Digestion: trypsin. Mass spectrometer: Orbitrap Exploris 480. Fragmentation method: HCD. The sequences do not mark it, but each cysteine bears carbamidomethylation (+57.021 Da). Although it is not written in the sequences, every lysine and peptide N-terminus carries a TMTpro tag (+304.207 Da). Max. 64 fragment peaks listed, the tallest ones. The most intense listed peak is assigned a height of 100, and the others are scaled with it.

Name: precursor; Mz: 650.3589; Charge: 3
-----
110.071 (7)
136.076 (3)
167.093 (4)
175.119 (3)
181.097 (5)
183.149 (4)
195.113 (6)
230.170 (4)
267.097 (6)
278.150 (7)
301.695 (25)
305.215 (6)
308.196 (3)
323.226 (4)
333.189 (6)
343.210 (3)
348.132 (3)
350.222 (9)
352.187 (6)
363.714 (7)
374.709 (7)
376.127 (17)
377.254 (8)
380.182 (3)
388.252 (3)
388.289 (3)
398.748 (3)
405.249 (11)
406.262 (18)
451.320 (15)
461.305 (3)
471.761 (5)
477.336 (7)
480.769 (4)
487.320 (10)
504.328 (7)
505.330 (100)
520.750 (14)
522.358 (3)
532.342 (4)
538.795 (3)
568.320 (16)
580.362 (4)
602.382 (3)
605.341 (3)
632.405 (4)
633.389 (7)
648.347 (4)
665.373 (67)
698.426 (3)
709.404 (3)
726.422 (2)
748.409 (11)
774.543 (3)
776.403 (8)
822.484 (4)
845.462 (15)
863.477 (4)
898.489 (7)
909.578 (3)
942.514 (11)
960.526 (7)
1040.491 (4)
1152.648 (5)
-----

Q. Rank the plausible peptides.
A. TVPPPLPPT[+79.9663]PPQPAR
Confidence: 0.99
Could also be: none in contention

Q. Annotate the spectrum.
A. 175.119 = y1 | 195.113 = int PP | 305.215 = cleaved tag | 308.196 = int PPL | 333.189 = y6^2+ | 343.210 = y3 | 374.709 = y7-98^2+ | 376.127 = int PPT[+79.9663] | 405.249 = int PPPL | 406.262 = b1 | 471.761 = y9-98^2+ | 477.336 = a2 | 487.320 = b2-18 | 505.330 = b2 | 520.750 = y9^2+ | 568.320 = y5 | 602.382 = b3 | 648.347 = y6-17 | 665.373 = y6 | 748.409 = y7-98 | 845.462 = y8-98 | 909.578 = b6 | 942.514 = y9-98 | 1040.491 = y9 | 1152.648 = y11-98